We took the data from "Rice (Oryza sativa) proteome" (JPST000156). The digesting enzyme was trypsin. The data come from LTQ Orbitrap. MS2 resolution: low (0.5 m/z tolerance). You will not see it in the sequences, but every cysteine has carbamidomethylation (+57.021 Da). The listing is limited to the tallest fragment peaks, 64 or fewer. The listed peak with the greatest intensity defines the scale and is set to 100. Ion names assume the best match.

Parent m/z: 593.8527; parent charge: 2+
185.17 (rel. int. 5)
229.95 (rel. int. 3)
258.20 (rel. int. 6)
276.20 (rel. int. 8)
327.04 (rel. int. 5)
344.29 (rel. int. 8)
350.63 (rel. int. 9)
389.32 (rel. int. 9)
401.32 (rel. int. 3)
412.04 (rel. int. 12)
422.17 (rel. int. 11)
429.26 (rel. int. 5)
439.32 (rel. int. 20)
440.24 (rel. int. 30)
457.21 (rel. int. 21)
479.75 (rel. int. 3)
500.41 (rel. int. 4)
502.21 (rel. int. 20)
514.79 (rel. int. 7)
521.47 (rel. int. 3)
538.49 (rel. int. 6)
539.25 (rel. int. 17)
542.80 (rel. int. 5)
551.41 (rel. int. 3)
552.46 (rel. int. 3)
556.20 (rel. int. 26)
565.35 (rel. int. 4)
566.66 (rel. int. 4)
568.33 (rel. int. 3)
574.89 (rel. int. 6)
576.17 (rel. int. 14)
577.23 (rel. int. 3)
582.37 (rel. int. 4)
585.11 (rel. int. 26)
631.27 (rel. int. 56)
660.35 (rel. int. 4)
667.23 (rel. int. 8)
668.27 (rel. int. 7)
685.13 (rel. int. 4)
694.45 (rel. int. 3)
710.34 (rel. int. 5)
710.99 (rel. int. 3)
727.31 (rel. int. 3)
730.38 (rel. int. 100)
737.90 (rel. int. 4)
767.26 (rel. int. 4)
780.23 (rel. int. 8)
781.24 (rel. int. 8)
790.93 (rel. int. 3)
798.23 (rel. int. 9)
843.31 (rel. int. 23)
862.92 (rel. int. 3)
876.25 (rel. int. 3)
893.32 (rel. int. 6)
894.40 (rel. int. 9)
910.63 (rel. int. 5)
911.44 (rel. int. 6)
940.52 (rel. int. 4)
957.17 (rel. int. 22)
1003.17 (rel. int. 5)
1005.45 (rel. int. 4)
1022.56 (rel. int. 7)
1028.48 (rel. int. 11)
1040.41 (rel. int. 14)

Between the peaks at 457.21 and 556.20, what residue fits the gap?
Here the gap is 98.99, a match for valine (V) with its residue mass of 99.07.

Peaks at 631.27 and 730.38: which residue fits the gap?
The difference is 99.11, which corresponds to valine (V), residue mass 99.07.

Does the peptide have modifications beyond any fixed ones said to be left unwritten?
None to report.

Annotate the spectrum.
276.20: y2
389.32: y3
502.21: y4
631.27: y5
730.38: y6
843.31: y7
422.17: y7++
1028.48: y9
514.79: y9++
229.95: b3
344.29: b4
457.21: b5
556.20: b6
685.13: b7
798.23: b8
911.44: b9
1040.41: b10
940.52: y8-NH3
327.04: b4-NH3
439.32: b5-H2O
440.24: b5-NH3
539.25: b6-NH3
667.23: b7-H2O
780.23: b8-H2O
781.24: b8-NH3
893.32: b9-H2O
894.40: b9-NH3
1022.56: b10-H2O

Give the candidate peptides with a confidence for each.
TGANLVELLEK (0.99)

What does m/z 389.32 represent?
Assignment for m/z 389.32: y3, i.e. the last 3 residues (LEK), charge 1+.

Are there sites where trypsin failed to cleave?
None present.

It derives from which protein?
ferroxidase (B1100D10.41, A0A9K3Y7H4), residues 175 to 185; it is shared, with other genes numbering 1.